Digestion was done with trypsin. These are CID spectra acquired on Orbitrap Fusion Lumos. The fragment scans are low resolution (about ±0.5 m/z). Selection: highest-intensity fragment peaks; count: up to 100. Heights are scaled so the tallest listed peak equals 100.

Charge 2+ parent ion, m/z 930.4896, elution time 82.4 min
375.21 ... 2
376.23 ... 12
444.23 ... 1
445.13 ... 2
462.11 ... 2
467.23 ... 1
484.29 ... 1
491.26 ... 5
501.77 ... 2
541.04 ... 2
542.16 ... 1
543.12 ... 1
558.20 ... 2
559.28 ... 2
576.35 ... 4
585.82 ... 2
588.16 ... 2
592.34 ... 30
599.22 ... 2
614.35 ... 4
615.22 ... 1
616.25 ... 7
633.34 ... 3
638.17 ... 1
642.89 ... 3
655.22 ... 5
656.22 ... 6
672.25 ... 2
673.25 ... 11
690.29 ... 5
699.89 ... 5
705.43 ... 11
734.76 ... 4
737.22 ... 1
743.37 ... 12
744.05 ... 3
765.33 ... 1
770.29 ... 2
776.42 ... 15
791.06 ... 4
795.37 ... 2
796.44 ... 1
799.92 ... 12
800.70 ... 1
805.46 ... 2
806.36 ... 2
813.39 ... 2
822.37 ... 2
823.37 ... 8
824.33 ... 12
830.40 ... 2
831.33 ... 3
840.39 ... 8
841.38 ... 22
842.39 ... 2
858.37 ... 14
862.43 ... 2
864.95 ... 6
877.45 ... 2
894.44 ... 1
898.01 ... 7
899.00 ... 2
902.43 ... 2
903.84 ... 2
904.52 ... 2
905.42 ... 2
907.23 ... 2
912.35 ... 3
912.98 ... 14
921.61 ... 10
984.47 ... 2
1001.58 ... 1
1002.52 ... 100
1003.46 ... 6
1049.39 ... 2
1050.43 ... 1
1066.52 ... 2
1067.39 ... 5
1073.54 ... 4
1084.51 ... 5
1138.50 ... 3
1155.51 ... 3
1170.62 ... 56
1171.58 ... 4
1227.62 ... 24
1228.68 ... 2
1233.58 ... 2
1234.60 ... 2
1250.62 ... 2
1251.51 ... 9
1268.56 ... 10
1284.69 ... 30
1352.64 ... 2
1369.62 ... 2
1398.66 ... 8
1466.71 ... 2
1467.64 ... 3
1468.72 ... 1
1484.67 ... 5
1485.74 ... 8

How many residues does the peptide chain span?
16 amino acid residues.

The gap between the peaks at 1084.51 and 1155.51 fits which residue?
Subtraction gives 71.00, which matches the residue mass of alanine (A) (71.04).

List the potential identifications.
FNISNGGPAPEAITDK(+229.16) (very high, 99%)

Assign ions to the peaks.
  376.23 y1
  491.26 y2
  592.34 y3
  705.43 y4
  776.42 y5
  1002.52 y7
  1073.54 y8
  1170.62 y9
  585.82 y9++
  1227.62 y10
  614.35 y10++
  1284.69 y11
  642.89 y11++
  1398.66 y12
  699.89 y12++
  1485.74 y13
  743.37 y13++
  799.92 y14++
  576.35 b5
  633.34 b6
  690.29 b7
  858.37 b9
  1084.51 b11
  1155.51 b12
  1268.56 b13
  1484.67 b15
  445.13 b4-NH3
  616.25 b6-NH3
  672.25 b7-H2O
  673.25 b7-NH3
  770.29 b8-NH3
  840.39 b9-H2O
  841.38 b9-NH3
  1066.52 b11-H2O
  1067.39 b11-NH3
  1138.50 b12-NH3
  1250.62 b13-H2O
  1251.51 b13-NH3
  921.61 precursor-H2O++
  842.39 b9-NH3 isotope
  1003.46 y7 isotope
  1171.58 y9 isotope
  1228.68 y10 isotope

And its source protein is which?
Phosphoglucomutase-1 (PGM1, P36871), residues 131 to 146.

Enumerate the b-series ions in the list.
b5, b6, b7, b9, b11, b12, b13 and b15.